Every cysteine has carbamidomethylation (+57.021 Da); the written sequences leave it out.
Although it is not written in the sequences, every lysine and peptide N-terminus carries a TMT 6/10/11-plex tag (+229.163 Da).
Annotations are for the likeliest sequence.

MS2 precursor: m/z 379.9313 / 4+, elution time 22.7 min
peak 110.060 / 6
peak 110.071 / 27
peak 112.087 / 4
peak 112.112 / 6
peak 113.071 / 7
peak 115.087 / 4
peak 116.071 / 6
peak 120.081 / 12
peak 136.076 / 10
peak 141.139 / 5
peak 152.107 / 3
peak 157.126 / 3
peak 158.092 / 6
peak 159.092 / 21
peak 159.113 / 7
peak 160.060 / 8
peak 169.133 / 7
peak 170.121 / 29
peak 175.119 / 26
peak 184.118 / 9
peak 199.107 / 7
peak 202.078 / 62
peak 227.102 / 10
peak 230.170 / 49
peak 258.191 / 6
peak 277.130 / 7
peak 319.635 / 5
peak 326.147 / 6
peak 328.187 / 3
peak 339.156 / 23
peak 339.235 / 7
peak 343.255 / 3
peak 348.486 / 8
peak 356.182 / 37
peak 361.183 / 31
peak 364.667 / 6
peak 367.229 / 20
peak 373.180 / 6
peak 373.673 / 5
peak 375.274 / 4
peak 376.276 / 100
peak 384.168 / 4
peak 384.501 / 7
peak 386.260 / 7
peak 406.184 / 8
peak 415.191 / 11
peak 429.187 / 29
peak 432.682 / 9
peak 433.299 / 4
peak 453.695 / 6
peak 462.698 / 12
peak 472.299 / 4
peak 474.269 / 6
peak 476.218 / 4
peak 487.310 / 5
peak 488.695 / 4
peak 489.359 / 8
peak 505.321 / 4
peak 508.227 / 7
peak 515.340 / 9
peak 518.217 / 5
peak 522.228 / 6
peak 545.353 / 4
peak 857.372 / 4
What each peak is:
175.119 → y1 +R
361.183 → y3 +GE
474.269 → y4 +L
367.229 → b1 +H
184.118 → b1^2
364.667 → b4^2 +PE(ca)P
857.372 → b5 +E
429.187 → b5^2
522.228 → b6^2 +W
158.092 → y1-NH3
518.217 → y8-H2O^2
339.235 → a1
110.071 → imm(H)
112.087 → imm(R-NH3)
159.092 → imm(W)
230.170 → cleaved tag
Sequence: HPEPEWLGER with a calcium ion in place of two protons (+37.947 Da) (unlocalised) (0.90)
Precursor neutral mass: 1515.696 Da

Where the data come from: Source organism: Chryseobacterium sp. P567. The sample: strain: WX1; material: cells; time: 24 h; medium: doxycycline degradation medium. Digestion was done with trypsin. The instrument in this experiment was Orbitrap Exploris 480; ions were fragmented by HCD.